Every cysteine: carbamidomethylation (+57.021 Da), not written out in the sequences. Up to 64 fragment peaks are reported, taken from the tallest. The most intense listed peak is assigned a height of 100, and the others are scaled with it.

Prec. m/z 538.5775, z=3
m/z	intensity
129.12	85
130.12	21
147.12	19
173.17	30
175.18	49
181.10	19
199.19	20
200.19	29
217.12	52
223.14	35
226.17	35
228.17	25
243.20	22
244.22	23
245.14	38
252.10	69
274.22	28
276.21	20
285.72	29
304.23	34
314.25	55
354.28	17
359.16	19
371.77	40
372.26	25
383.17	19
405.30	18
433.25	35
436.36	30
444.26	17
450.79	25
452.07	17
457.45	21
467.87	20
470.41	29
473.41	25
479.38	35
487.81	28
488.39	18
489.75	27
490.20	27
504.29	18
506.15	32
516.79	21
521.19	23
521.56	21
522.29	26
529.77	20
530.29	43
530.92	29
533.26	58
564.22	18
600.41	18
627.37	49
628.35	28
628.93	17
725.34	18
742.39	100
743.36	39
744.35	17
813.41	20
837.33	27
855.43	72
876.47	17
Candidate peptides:
- DENKLNSAN(+0.98)GHEER	0.99
Elemental formula: C63H100N22O28
Calculated monoisotopic mass: 1612.7077 Da
Precursor error: +1.8 ppm
Explained intensity: 34%
Bond coverage: 12 of 13
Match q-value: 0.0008
From protein: RNA-binding protein 39 (Rbm39, Q8VH51)
Protein's organism: Mus musculus
Order taken from the database: D1-E2
Peak labels:
129.12	85	unknown
130.12	21	unknown
147.12	19	unknown
173.17	30	unknown
175.18	49	y(1)
181.10	19	unknown
199.19	20	unknown
200.19	29	unknown
217.12	52	a(2)
223.14	35	unknown
226.17	35	unknown
228.17	25	unknown
243.20	22	unknown
244.22	23	b(4)++
245.14	38	b(2)
252.10	69	unknown
274.22	28	unknown
276.21	20	unknown
285.72	29	y(4)++
304.23	34	y(2)
314.25	55	y(5)++
354.28	17	unknown
359.16	19	b(3)
371.77	40	y(6)++
372.26	25	unknown
383.17	19	unknown
405.30	18	unknown
433.25	35	y(3)
436.36	30	unknown
444.26	17	unknown
450.79	25	y(8)++
452.07	17	unknown
457.45	21	unknown
467.87	20	unknown
470.41	29	unknown
473.41	25	unknown
479.38	35	unknown
487.81	28	unknown
488.39	18	unknown
489.75	27	unknown
490.20	27	unknown
504.29	18	unknown
506.15	32	unknown
516.79	21	unknown
521.19	23	unknown
521.56	21	unknown
522.29	26	unknown
529.77	20	unknown
530.29	43	unknown
530.92	29	unknown
533.26	58	unknown
564.22	18	y(10)++
600.41	18	b(5)
627.37	49	y(5)
628.35	28	unknown
628.93	17	unknown
725.34	18	y(6)-NH3
742.39	100	y(6)
743.36	39	y(6) M+1
744.35	17	unknown
813.41	20	y(7)
837.33	27	unknown
855.43	72	unknown
876.47	17	unknown

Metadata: The sample analysed here came from Mus musculus. Conditions of this sample: strain: embryonic stem cells; material: nuclear extract; genotype: FLAG-BMAL1 expressing; treatment: anti-FLAG immunoprecipitation; extract: anti-FLAG pull-down, on-bead tryptic digest. The protease here was trypsin. Setup: LTQ Orbitrap, HCD. Fragment m/z values are accurate only to about 0.5.